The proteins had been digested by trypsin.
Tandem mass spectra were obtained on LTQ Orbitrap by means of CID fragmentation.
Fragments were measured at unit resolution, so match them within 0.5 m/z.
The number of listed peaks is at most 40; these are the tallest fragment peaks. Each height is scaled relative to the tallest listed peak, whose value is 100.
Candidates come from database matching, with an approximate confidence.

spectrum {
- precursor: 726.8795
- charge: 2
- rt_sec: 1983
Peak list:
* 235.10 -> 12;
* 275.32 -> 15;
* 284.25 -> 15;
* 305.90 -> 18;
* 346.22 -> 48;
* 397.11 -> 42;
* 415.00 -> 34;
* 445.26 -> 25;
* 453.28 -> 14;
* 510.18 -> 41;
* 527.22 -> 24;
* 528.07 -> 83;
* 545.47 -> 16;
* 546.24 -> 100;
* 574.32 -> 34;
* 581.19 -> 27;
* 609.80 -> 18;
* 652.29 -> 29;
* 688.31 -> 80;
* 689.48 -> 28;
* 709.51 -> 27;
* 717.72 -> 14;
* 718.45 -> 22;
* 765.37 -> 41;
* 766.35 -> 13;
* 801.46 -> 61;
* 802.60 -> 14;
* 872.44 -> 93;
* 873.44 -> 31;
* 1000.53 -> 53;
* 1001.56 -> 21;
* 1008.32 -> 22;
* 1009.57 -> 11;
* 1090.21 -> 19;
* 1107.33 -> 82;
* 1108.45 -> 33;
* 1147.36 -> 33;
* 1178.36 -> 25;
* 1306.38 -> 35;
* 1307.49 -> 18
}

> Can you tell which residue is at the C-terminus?
Lysine, K.

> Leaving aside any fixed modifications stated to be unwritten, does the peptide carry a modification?
No.

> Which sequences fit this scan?
AYAFQAINEVAQK 0.99

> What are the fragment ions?
235.10 b2 | 275.32 y2 | 346.22 y3 | 445.26 y4 | 453.28 b4 | 574.32 y5 | 581.19 b5 | 609.80 y11^2 | 652.29 b6 | 688.31 y6 | 689.48 y6+i | 717.72 p-H2O^2 | 765.37 b7 | 766.35 b7+i | 801.46 y7 | 802.60 y7+i | 872.44 y8 | 873.44 y8+i | 1000.53 y9 | 1001.56 y9+i | 1008.32 b9